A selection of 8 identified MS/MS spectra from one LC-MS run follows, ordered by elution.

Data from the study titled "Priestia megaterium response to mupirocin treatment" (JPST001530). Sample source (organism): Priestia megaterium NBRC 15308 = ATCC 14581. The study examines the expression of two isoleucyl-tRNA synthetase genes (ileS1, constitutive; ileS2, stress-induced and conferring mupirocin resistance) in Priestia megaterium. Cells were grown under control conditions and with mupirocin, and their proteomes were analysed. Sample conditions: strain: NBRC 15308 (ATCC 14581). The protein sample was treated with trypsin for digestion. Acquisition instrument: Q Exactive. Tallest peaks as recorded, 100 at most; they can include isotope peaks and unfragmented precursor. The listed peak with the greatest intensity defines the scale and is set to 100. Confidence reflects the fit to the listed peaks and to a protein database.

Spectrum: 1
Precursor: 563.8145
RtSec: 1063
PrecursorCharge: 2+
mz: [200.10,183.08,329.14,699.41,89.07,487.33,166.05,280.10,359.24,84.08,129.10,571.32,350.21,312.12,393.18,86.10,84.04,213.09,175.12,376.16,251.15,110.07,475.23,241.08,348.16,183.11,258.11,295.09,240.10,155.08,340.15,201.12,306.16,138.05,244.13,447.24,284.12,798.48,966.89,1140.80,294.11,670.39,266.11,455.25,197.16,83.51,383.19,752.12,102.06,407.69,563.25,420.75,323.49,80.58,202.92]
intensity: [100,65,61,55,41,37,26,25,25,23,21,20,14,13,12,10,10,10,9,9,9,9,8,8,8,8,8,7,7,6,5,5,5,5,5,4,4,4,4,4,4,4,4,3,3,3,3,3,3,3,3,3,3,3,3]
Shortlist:
- AQEVPDAIRK [strong]
Bonds covered: 4 of 9
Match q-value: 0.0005
Source protein: Small ribosomal subunit protein uS5 (rpsE, A0A0B6AGQ3)
Species: Priestia megaterium
Measured neutral mass: 1125.614 Da
Explained peaks:
b2	200.10
b2-NH3	183.08
b3	329.14
y6	699.41
y4	487.33
imm. K-NH3	84.08
y1-H2O	129.10
y6++	350.21
b3-NH3	312.12
imm. L/I	86.10
imm. E-H2O	84.04
internal PD	213.09
internal QE	258.11
internal QE-H2O	240.10
internal PDA	284.12
y7	798.48
internal VPDA	383.19
imm. E	102.06

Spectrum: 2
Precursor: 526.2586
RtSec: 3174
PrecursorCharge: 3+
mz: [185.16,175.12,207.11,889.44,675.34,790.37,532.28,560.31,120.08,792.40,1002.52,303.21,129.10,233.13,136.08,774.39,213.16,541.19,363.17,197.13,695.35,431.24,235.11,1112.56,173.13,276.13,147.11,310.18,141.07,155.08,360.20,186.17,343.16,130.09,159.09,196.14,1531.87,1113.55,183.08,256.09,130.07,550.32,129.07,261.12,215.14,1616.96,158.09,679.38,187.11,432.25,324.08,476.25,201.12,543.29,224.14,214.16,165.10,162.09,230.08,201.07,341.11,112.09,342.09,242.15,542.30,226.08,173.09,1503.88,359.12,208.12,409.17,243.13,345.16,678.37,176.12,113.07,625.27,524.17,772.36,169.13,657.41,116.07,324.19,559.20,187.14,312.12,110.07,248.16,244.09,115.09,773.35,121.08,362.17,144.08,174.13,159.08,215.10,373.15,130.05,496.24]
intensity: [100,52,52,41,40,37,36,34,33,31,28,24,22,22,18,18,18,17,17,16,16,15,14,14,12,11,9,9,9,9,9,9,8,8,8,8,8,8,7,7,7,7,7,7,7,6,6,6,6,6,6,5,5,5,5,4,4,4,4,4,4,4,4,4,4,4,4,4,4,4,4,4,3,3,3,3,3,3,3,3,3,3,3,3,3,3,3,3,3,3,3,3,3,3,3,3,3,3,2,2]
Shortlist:
- EAENDILPYTAANR [very strong]
Bonds covered: 7 of 13
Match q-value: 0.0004
Source protein: Protein IolS (iolS, A0A0B6AM42)
Species: Priestia megaterium
Measured neutral mass: 1575.754 Da
Explained peaks:
y1	175.12
y5	532.28
y7	792.40
imm. Y	136.08
y7-H2O	774.39
b5-H2O	541.19
y6	695.35
y4	431.24
y3	360.20
internal NDI	343.16
b2-H2O	183.08
y1-NH3	158.09
internal END-H2O	341.11
imm. R-NH3	112.09
a2	173.09
internal END	359.12
y1 isotope	176.12
b5	559.20
b3-H2O	312.12
internal PYT	362.17

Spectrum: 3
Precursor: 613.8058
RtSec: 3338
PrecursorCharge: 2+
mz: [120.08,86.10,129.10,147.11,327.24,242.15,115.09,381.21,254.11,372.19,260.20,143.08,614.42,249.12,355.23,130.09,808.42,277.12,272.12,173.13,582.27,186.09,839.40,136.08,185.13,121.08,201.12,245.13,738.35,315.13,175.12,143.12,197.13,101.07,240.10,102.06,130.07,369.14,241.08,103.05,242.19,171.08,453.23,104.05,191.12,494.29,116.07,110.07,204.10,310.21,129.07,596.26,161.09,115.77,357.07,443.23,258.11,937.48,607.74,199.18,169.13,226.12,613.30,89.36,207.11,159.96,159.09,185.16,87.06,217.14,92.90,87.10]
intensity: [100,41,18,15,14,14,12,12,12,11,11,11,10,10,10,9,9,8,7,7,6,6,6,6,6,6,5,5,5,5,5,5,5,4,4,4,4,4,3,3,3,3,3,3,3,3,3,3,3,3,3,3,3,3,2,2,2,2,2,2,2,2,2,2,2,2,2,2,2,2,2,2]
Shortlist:
- AAFEGEQISFK [strong]
Bonds covered: 5 of 10
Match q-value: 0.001
Source protein: tRNA pseudouridine synthase B (truB, A0A0B6AVW6)
Species: Priestia megaterium
Measured neutral mass: 1225.597 Da
Explained peaks:
imm. F	120.08
imm. L/I	86.10
y1-H2O	129.10
y1	147.11
internal QI	242.15
a2	115.09
y3	381.21
b2	143.08
internal FE-CO	249.12
y1-NH3	130.09
y7	808.42
internal FE	277.12
internal IS-CO	173.13
imm. F isotope	121.08
internal IS	201.12
internal GEQ	315.13
imm. Q	101.07
internal EQ-H2O	240.10
imm. E	102.06
y4	494.29
internal EQ	258.11
imm. L/I isotope	87.10

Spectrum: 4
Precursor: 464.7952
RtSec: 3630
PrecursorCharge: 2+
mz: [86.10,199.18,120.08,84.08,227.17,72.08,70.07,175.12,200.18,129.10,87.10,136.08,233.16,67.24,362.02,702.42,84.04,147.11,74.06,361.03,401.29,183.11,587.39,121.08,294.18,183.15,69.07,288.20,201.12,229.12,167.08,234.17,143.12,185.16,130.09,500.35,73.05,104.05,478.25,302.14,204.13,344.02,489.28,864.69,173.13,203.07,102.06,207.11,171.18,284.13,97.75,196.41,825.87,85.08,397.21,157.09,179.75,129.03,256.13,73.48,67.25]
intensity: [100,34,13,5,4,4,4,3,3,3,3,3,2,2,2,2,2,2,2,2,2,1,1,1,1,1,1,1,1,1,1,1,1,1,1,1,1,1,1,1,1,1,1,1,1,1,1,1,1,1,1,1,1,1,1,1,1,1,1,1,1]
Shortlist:
- LLDSVIIR [very strong]
Bonds covered: 6 of 7
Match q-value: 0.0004
Source protein: Methylenetetrahydrofolate--tRNA-(uracil-5-)-methyltransferase TrmFO (trmFO, A0A0B6ACS9)
Species: Priestia megaterium
Measured neutral mass: 927.576 Da
Explained peaks:
imm. L/I	86.10
a2	199.18
b2	227.17
imm. V	72.08
y1	175.12
a2 isotope	200.18
imm. L/I isotope	87.10
y6	702.42
y3	401.29
y5	587.39
y2	288.20
internal LD-CO	201.12
internal LD	229.12
y4	500.35
internal DSV	302.14
internal DS	203.07
internal DSV-H2O	284.13

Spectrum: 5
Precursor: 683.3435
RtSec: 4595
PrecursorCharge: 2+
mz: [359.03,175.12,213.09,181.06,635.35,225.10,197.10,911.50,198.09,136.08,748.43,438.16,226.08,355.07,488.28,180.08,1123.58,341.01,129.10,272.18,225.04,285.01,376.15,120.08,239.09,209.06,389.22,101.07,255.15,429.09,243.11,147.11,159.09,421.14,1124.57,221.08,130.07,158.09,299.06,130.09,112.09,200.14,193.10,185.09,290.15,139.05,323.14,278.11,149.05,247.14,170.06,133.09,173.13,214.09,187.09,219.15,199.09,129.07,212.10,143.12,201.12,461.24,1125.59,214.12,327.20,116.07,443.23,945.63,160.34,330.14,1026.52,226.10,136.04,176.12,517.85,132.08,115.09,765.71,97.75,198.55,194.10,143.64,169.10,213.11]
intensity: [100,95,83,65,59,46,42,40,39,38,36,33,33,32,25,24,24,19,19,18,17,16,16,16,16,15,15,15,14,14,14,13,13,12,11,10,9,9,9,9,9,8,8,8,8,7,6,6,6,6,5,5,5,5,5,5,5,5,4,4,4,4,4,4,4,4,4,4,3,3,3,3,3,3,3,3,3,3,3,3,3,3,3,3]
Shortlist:
- QNPDYLFVVDR [very strong]
Bonds covered: 9 of 10
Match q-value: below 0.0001
Source protein: Uncharacterized protein (BG04_119, A0A0B6AH71)
Species: Priestia megaterium
Measured neutral mass: 1364.672 Da
Explained peaks:
y1	175.12
y5	635.35
b2-H2O	225.10
y7	911.50
imm. Y	136.08
y6	748.43
b4-NH3	438.16
b2-NH3	226.08
y4	488.28
y9	1123.58
internal PDY	376.15
imm. F	120.08
y3	389.22
a1	101.07
b2	243.11
y1-NH3	158.09
imm. R-NH3	112.09
y2	290.15
b3-NH3	323.14
internal FVVD	461.24
y8	1026.52
b2-H2O isotope	226.10
y1 isotope	176.12

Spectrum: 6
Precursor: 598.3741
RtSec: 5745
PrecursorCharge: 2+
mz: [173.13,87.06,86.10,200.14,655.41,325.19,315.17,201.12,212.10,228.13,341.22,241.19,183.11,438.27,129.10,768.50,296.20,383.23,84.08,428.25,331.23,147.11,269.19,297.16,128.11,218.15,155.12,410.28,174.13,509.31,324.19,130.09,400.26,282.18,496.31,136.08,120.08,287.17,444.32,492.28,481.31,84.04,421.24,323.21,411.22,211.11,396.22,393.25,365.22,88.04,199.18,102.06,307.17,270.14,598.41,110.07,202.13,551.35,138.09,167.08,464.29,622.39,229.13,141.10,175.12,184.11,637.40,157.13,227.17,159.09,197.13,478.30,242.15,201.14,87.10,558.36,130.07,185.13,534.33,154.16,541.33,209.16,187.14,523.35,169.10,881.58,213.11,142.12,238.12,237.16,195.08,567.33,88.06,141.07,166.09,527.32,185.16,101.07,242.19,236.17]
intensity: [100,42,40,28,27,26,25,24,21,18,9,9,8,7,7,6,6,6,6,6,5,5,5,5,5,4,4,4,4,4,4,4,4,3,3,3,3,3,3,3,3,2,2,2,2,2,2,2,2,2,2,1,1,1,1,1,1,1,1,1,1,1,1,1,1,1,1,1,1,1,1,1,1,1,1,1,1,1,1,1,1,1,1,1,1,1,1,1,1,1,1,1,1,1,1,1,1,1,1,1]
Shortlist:
- SLNLLPNLLAK [very strong]
Bonds covered: 9 of 10
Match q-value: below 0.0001
Source protein: D-alanine aminotransferase (dat, A0A0B6AVJ8)
Species: Priestia megaterium
Measured neutral mass: 1194.734 Da
Explained peaks:
a2	173.13
imm. N	87.06
imm. L/I	86.10
y2-H2O	200.14
y6	655.41
internal LPN	325.19
b3	315.17
b2	201.12
internal PN	212.10
internal LN	228.13
internal LNL	341.22
b2-H2O	183.11
internal NLLP	438.27
y1-H2O	129.10
y7	768.50
imm. K-NH3	84.08
b4	428.25
y3	331.23
y1	147.11
b3-H2O	297.16
y2	218.15
a2 isotope	174.13
internal PNLLA	509.31
y1-NH3	130.09
a4	400.26
a3	287.17
y4	444.32
b4-NH3	411.22
internal LL-CO	199.18
b2 isotope	202.13
internal PN-CO	184.11
internal LA-CO	157.13
internal LL	227.17
y2-H2O isotope	201.14
imm. L/I isotope	87.10
y5	558.36
internal LA	185.13
b5	541.33
y8	881.58
internal PN isotope	213.11
imm. N isotope	88.06

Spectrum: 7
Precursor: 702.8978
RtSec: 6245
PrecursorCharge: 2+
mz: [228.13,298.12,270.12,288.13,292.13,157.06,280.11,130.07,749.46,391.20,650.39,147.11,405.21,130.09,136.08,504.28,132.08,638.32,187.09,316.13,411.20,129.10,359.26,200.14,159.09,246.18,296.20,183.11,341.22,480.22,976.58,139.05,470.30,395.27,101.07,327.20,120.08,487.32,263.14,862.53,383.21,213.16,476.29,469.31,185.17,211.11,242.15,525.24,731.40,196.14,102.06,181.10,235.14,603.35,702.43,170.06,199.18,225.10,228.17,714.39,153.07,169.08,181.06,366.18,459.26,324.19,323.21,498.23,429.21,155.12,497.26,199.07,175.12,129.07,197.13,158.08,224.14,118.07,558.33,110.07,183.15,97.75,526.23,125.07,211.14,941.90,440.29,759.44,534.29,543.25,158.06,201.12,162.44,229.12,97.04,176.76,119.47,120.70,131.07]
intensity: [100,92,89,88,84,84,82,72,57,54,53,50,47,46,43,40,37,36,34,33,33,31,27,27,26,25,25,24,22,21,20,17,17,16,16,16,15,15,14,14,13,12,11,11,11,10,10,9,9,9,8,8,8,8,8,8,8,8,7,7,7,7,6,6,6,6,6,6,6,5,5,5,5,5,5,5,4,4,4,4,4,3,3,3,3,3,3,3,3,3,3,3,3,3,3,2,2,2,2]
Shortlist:
- EWLNIVYQLVK [very strong]
Bonds covered: 9 of 10
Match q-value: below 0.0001
Source protein: Transcription-repair-coupling factor (mfd, A0A0B6A6E9)
Species: Priestia megaterium
Measured neutral mass: 1403.781 Da
Explained peaks:
b2-H2O	298.12
a2	288.13
y6	749.46
internal VYQ	391.20
y5	650.39
y1	147.11
internal YQL	405.21
y1-NH3	130.09
imm. Y	136.08
internal IVYQ	504.28
b5-H2O	638.32
b2	316.13
b3-H2O	411.20
y1-H2O	129.10
y3	359.26
imm. W	159.09
y2	246.18
internal LNI	341.22
y8	976.58
y4-NH3	470.30
imm. Q	101.07
internal NIV	327.20
y4	487.32
y7	862.53
y4-H2O	469.31
b4-H2O	525.24
a1	102.06
y2-H2O	228.17
b3	429.21
b4-NH3	526.23
internal LNIV	440.29
b4	543.25

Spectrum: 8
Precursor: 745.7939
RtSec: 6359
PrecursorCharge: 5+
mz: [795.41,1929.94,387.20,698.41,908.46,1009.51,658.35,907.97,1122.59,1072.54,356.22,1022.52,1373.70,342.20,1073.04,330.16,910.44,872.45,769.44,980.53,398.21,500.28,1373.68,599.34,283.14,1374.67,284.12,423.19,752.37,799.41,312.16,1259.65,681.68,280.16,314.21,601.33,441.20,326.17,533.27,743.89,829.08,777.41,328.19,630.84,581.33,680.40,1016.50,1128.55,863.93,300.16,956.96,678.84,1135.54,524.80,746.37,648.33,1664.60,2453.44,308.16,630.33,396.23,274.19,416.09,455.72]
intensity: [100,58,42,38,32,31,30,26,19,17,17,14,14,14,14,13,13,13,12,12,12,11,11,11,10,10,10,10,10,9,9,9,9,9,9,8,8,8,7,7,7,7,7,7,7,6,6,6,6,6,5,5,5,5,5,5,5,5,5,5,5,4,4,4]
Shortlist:
- DKLELVAQTLLEVETLDAEQINHLVDHGTLPDR [very strong]
Bonds covered: 19 of 32
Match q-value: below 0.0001
Source protein: ATP-dependent zinc metalloprotease FtsH (ftsH, A0A0B6AK30)
Species: Priestia megaterium
Measured neutral mass: 3723.933 Da
Explained peaks:
y7	795.41
y17	1929.94
y3	387.20
b6	698.41
y9	1009.51
y6	658.35
y16++	907.97
y10	1122.59
y19++	1072.54
internal LEL	356.22
y12	1373.70
internal ELV	342.20
y19++ isotope	1073.04
internal VET	330.16
y8	910.44
y15++	872.45
b7	769.44
b9-H2O	980.53
y7++	398.21
y4	500.28
b5	599.34
y14-NH3++	799.41
internal VET-H2O	312.16
y11	1259.65
y18+++	681.68
y5	601.33
internal LPD	326.17
y13++	743.89
y7-H2O	777.41
internal LVD	328.19
b5-H2O	581.33
b6-H2O	680.40
y20-NH3++	1128.55
y15-NH3++	863.93
internal LDA	300.16
y17-NH3++	956.96
y12-NH3++	678.84
y11++	630.33
y8++	455.72